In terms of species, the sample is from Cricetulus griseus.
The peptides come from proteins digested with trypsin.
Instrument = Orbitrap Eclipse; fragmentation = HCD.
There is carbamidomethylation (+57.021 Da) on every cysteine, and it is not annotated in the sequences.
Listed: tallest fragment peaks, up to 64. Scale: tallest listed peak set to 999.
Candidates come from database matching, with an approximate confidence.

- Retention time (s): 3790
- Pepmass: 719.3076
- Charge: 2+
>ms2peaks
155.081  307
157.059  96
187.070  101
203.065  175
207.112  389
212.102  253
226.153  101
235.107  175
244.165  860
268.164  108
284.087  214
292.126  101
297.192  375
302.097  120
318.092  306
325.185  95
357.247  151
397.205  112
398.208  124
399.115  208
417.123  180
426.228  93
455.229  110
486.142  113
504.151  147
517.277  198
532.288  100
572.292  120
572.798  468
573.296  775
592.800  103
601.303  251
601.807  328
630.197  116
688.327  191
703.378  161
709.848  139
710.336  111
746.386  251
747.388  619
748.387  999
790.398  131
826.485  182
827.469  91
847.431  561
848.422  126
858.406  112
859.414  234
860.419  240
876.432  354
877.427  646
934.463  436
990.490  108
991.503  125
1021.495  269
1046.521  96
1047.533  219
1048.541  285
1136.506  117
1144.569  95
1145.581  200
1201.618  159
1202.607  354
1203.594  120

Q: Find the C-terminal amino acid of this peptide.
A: K = lysine.

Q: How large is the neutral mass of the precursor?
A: Computed: 1436.601 Da. Method: (m/z − 1.00728) × 2.

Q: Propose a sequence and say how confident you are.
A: (+42.01)-GSDDSSGSSVCLPK (99%)

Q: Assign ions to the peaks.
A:
y2: 244.165
y8: 847.431
y9: 934.463
int SDD: 318.092
y10: 1021.495
b3-H2O: 284.087
b4-H2O: 399.115
y4: 517.277
b4: 417.123
y6: 703.378
y3: 357.247
b5: 504.151
y7: 790.398
b3: 302.097
y11: 1136.506
b7-H2O: 630.197
b5-H2O: 486.142
b2: 187.070
y2-H2O: 226.153

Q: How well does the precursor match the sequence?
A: m/z (calc) = 719.3117; error = -5.8 ppm.

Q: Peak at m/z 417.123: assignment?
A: The ion b4 accounts for m/z 417.123: the first 4 residues (GSDD), charge 1+.